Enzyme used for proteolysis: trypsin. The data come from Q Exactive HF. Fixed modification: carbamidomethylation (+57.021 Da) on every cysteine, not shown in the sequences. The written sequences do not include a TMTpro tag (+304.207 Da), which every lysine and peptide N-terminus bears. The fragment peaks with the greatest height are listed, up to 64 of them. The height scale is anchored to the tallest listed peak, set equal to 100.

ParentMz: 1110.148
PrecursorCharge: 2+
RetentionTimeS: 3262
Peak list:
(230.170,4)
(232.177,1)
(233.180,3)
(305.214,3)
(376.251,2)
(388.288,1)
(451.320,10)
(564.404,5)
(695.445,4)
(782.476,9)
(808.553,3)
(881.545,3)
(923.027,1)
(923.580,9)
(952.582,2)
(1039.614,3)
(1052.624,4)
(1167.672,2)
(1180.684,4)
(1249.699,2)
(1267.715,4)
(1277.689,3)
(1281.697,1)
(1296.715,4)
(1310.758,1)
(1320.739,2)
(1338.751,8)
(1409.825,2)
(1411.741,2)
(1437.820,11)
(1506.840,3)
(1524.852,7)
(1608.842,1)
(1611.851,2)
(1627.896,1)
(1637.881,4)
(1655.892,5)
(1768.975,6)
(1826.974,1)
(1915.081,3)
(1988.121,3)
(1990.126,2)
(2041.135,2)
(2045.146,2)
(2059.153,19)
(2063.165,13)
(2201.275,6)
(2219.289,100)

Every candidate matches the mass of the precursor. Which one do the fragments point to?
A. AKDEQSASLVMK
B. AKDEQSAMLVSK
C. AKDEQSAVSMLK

Which one? C, AKDEQSAVSMLK. Series b and y, matched ions: 15 for A, 15 for B and 21 for C.

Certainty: 99%
Peak labels: 451.320 (y1), 564.404 (y2), 695.445 (y3), 782.476 (y4), 881.545 (y5), 952.582 (y6), 1039.614 (y7), 1167.672 (y8), 1296.715 (y9), 1411.741 (y10), 376.251 (b1), 808.553 (b2), 923.580 (b3), 1052.624 (b4), 1180.684 (b5), 1267.715 (b6), 1338.751 (b7), 1437.820 (b8), 1524.852 (b9), 1655.892 (b10), 1768.975 (b11), 1249.699 (b6-H2O), 1320.739 (b7-H2O), 1506.840 (b9-H2O), 1637.881 (b10-H2O), 1310.758 (a7), 1409.825 (a8), 1627.896 (a10), 2219.289 (parent), 305.214 (whole tag)